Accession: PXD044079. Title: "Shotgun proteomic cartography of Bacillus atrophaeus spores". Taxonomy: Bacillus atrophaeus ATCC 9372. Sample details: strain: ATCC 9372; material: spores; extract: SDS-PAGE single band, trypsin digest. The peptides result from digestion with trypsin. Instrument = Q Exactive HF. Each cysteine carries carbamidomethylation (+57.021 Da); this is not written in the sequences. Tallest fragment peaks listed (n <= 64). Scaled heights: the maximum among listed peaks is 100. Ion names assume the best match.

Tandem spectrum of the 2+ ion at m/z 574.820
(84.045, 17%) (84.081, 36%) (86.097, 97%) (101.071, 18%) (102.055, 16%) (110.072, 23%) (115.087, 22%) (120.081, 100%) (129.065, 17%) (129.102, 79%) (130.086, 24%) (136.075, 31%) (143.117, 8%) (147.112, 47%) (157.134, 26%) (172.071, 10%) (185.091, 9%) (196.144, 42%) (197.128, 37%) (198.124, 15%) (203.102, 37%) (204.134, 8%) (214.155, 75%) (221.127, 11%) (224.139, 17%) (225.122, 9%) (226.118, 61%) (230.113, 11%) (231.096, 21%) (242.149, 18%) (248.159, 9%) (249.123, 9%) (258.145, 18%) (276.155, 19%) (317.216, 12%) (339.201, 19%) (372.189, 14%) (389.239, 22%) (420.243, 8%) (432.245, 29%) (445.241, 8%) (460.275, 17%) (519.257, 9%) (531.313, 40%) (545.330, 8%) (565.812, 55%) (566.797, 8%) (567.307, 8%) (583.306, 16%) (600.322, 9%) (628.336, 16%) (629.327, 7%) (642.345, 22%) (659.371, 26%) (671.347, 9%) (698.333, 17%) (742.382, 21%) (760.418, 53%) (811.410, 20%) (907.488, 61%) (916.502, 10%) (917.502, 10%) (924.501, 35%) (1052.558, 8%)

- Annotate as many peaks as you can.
  84.045 = imm E-H2O, 84.081 = imm K-NH3, 86.097 = imm L/I, 101.071 = a1, 102.055 = imm E, 120.081 = imm F, 129.102 = y1-H2O, 130.086 = y1-NH3, 147.112 = y1, 214.155 = a2, 221.127 = internal FT-CO, 224.139 = b2-H2O, 225.122 = b2-NH3, 230.113 = internal TQ, 242.149 = b2, 249.123 = internal FT, 258.145 = y2-H2O, 276.155 = y2, 372.189 = b3-NH3, 389.239 = y3, 445.241 = y8-H2O^2, 460.275 = y4, 531.313 = y5, 565.812 = precursor-H2O^2, 642.345 = y6-NH3, 659.371 = y6, 671.347 = b6-H2O, 742.382 = b7-H2O, 760.418 = y7, 907.488 = y8

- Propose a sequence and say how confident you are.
  QIFTQAALEK
Reliability: confident

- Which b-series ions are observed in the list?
  b2.